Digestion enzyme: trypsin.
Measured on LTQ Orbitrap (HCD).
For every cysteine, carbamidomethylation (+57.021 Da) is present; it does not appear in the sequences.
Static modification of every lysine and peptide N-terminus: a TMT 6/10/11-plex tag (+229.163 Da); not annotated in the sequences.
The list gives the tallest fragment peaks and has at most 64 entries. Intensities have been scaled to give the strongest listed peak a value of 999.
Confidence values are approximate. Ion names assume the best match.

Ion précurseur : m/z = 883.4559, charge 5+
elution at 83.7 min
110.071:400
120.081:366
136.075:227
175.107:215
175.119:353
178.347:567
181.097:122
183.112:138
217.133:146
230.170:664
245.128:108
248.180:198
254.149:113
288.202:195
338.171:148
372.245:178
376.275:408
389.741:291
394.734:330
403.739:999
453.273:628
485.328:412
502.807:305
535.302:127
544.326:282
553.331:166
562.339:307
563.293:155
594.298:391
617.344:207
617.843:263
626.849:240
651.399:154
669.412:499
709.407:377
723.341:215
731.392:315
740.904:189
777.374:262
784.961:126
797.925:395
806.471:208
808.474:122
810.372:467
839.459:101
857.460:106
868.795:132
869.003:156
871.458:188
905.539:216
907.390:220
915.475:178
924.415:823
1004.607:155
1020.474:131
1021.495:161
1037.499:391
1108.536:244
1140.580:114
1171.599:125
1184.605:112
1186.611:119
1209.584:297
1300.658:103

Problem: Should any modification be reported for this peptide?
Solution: Yes, specifically oxidation on M10 and oxidation on M21.

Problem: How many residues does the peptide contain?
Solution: The peptide is 39 residues long.

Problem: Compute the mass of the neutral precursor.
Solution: It is 4412.243 Da, since (m/z − 1.00728) × 5 gives that value.

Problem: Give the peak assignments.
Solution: 110.071 -> imm H | 120.081 -> imm F | 175.119 -> y1+ | 217.133 -> int FP-CO | 230.170 -> whole tag | 245.128 -> int FP | 372.245 -> b2+ | 394.734 -> b6-H2O++ | 403.739 -> b6++ | 453.273 -> b7++ | 485.328 -> b3+ | 502.807 -> b8++ | 544.326 -> b9-H2O++ | 553.331 -> b9++ | 563.293 -> int PTNLH | 594.298 -> y5+ | 617.843 -> b10-H2O++ | 626.849 -> b10++ | 651.399 -> b5-H2O+ | 669.412 -> b5+ | 723.341 -> y6+ | 740.904 -> b12++ | 797.925 -> b13++ | 806.471 -> b6+ | 810.372 -> y7+ | 871.458 -> b14++ | 905.539 -> b7+ | 907.390 -> y8-NH3+ | 924.415 -> y8+ | 1004.607 -> b8+ | 1020.474 -> y9-NH3+ | 1037.499 -> y9+ | 1108.536 -> y10+ | 1209.584 -> y11+

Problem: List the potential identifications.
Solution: AALPSHVVTM[+15.9949]LDNFPTNLHPM[+15.9949]SQLSAAVTALNSESNFAR (confidence 90%)

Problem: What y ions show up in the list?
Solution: y1, y5, y6, y7, y8, y9, y10 and y11.